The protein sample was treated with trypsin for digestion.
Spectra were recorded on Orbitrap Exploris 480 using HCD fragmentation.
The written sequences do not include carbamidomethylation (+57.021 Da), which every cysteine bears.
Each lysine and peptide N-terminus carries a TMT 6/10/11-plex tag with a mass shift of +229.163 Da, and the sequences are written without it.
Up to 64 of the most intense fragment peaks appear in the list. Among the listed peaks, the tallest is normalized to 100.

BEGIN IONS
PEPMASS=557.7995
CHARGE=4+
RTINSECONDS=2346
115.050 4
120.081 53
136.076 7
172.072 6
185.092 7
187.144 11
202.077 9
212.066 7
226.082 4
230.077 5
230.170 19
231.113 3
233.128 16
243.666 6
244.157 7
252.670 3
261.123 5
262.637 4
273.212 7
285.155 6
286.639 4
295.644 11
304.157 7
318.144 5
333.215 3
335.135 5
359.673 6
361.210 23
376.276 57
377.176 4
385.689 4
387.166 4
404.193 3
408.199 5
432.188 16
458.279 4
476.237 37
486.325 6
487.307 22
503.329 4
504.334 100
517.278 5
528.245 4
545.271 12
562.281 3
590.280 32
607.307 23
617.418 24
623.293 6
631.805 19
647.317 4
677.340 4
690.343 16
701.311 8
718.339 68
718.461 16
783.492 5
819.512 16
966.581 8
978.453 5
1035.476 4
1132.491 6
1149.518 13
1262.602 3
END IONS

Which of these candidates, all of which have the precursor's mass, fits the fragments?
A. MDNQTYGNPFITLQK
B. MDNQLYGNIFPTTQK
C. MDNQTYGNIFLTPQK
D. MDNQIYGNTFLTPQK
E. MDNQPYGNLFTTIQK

Answer: E
The counts of b and y ions that match are 9 for A, 7 for B, 7 for C, 7 for D and 15 for E.

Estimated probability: 0.99
Annotated peaks: y(1) (376.276), y(2) (504.334), y(2)++ (252.670), y(3) (617.418), y(4) (718.461), y(5) (819.512), y(6) (966.581), b(1) (361.210), b(2) (476.237), b(3) (590.280), b(4) (718.339), b(6) (978.453), b(7) (1035.476), b(8) (1149.518), b(9) (1262.602), y(2)-H2O (486.325), y(2)-NH3 (487.307), y(2)-NH3++ (244.157), b(4)-NH3 (701.311), b(8)-NH3 (1132.491), a(1) (333.215), a(3) (562.281), a(4) (690.343), int(GN) (172.072), int(DN) (230.077), int(PY-CO) (233.128), int(PY) (261.123), int(GNL) (285.155), int(PYG) (318.144), int(YGN) (335.135), int(PYGN) (432.188), int(PYGNL) (545.271), immonium F (120.081), immonium Y (136.076), intact tag (230.170)